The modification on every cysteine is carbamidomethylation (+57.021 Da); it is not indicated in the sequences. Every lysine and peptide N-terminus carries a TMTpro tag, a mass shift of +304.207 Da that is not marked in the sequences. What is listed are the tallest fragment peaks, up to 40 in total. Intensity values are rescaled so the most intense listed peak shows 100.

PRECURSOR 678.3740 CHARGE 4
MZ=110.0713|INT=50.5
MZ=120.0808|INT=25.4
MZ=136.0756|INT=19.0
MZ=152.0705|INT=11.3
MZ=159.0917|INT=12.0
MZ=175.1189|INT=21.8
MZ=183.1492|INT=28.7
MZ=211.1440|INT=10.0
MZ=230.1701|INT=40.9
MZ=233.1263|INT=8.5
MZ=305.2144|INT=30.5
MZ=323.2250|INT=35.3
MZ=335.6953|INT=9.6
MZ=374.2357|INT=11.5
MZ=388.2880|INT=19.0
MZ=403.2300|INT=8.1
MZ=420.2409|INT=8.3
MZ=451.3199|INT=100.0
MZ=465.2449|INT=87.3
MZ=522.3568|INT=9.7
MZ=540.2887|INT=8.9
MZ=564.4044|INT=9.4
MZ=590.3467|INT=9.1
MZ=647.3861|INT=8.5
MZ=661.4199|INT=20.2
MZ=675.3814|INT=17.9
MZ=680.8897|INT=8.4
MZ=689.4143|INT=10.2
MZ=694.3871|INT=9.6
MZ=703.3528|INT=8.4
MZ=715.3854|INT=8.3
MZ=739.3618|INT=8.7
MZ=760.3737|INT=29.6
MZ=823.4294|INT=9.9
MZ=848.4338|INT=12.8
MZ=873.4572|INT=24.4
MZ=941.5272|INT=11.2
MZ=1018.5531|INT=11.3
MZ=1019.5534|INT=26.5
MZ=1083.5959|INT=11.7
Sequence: CPLPGTAKEEPVEALTFSR (confidence 90%)
PTMs: only the fixed ones
Precursor error: +0.4 ppm
Neutral mass: 2709.467 Da
Ion assignments:
120.0808	imm. F
175.1189	y1
305.2144	cleaved tag
465.2449	b1
647.3861	a3
675.3814	b3
694.3871	y6
823.4294	y7
1018.5531	y16²⁺
1019.5534	y9

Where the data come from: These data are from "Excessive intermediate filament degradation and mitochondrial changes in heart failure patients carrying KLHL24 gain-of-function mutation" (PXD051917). The material is from Homo sapiens. Cleaved with trypsin. Acquisition: HCD on Orbitrap Exploris 480.